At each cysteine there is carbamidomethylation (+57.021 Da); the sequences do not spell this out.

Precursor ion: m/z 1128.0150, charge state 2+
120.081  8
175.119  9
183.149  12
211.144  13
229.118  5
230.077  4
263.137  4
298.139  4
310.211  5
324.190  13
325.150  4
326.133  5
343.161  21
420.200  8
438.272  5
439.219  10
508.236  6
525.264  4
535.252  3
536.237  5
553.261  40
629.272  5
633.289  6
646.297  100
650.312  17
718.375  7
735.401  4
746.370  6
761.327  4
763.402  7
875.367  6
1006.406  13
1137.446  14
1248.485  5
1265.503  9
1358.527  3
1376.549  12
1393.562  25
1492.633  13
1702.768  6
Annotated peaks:
  175.119 y1+
  183.149 int. PL-CO
  211.144 int. PL
  229.118 int. LD
  230.077 int. DN
  310.211 int. PLV
  324.190 b3+
  343.161 int. LDN
  420.200 y3+
  438.272 int. PLVQ
  439.219 b4+
  525.264 a5+
  535.252 b5-H2O+
  536.237 b5-NH3+
  553.261 b5+
  629.272 y5-NH3+
  633.289 b6-NH3+
  646.297 y5+
  650.312 b6+
  735.401 a7+
  746.370 b7-NH3+
  761.327 y6+
  763.402 b7+
  875.367 y7+
  1006.406 y8+
  1137.446 y9+
  1248.485 y10-NH3+
  1265.503 y10+
  1376.549 y11-NH3+
  1393.562 y11+
  1492.633 y12+
  1702.768 y14+
Best hit: (-17.03)-QVLDNPLVQQMMNDPENMR
Reliability: 99%
Modifications: cyclisation to pyroglutamate on the N-terminus
Elemental formula: C93H151N27O32S3
Calculated mass: 2254.0181 Da
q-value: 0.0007
Order taken from the database: Q1-L3, P15-E16, N17-M18

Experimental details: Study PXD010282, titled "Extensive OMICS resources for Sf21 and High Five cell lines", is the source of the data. The study's record names Spodoptera frugiperda and Trichoplusia ni. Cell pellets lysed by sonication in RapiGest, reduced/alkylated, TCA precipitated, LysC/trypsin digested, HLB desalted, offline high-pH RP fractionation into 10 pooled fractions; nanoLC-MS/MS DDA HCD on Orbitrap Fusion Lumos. The sample: strain: Sf21; material: cells; extract: tryptic peptides, high pH reversed-phase prefractionated; method: MaxQuant Andromeda peak list, HCD FTMS. Cleavage enzyme: trypsin. The peak lists were processed by MaxQuant, which moves fragments of known charge to their 1+ m/z.